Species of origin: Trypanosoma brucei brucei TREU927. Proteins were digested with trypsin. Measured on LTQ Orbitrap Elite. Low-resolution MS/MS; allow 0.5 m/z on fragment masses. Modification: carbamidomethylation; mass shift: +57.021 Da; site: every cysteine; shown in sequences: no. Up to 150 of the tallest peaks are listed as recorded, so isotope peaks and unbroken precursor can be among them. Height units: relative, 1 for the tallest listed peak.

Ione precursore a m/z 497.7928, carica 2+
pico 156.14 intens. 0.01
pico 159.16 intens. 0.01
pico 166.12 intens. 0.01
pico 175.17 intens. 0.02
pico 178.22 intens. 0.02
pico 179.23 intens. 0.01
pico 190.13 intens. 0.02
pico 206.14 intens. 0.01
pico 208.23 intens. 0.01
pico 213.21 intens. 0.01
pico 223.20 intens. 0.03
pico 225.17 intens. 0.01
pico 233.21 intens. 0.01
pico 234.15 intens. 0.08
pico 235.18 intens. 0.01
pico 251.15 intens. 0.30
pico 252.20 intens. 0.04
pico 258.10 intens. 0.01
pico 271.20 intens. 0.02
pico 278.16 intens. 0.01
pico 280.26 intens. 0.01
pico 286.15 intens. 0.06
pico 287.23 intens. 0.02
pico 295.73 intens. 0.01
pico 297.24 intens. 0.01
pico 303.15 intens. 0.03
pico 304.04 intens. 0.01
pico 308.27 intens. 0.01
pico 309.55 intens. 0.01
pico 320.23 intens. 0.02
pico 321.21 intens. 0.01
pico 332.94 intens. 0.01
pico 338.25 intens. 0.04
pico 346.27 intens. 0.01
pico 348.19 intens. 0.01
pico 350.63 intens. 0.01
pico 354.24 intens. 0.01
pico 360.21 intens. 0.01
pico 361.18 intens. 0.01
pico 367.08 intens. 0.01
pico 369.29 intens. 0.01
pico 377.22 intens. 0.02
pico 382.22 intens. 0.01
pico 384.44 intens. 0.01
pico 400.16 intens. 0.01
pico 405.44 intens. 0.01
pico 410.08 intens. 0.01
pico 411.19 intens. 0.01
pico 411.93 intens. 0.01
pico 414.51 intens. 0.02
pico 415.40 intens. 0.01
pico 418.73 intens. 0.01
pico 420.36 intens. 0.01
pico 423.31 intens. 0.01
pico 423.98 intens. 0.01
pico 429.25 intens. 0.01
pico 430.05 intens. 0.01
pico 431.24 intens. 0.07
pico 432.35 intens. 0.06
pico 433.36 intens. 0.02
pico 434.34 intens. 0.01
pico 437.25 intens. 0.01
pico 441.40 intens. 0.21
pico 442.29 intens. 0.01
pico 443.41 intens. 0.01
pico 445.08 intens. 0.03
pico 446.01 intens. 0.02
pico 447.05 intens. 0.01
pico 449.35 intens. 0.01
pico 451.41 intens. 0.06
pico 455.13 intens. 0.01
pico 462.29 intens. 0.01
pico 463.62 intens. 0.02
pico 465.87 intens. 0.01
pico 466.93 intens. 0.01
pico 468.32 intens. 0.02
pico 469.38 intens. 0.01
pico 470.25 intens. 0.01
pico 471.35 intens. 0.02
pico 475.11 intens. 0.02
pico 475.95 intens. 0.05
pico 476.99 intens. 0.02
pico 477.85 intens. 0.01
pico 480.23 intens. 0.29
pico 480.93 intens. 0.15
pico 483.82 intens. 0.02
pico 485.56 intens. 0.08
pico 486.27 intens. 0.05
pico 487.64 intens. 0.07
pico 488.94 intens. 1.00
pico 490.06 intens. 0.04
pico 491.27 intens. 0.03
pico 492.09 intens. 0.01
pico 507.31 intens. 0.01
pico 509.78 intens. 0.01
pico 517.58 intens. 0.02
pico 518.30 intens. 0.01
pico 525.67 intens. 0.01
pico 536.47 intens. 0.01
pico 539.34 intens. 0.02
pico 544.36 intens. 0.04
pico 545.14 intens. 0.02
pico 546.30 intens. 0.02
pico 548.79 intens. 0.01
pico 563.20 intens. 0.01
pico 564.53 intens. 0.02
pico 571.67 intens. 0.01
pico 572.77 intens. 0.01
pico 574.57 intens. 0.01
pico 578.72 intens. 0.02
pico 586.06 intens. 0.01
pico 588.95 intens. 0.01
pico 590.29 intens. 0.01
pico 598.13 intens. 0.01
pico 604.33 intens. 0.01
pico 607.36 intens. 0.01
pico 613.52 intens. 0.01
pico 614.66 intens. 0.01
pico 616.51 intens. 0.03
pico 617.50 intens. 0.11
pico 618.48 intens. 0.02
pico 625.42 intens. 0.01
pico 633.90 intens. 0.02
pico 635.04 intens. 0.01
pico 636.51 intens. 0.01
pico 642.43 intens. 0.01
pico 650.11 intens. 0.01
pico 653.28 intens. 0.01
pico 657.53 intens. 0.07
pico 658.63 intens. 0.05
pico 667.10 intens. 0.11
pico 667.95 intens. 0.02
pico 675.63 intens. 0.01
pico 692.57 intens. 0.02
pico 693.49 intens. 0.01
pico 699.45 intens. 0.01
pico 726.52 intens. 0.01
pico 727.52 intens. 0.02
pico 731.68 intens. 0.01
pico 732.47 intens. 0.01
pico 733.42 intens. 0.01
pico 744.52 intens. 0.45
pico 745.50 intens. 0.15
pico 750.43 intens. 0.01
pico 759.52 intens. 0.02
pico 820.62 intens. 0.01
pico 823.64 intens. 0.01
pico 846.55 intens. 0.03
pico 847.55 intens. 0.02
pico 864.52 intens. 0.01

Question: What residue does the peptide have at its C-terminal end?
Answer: Arginine, R.

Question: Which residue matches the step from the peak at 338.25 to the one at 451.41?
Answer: Here the gap is 113.16, a match for leucine or isoleucine (L/I) with its residue mass of 113.08.

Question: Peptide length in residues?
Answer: 9 amino acid residues.

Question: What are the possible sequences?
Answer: {"LHSLLQGAR": 0.99}

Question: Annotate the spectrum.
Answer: 303.15 = y3; 431.24 = y4; 544.36 = y5; 657.53 = y6; 744.52 = y7; 441.40 = y8 2+; 251.15 = b2; 338.25 = b3; 451.41 = b4; 564.53 = b5; 286.15 = y3-NH3; 320.23 = b3-H2O; 223.20 = a2; 488.94 = prec-H2O 2+; 745.50 = y7 M+1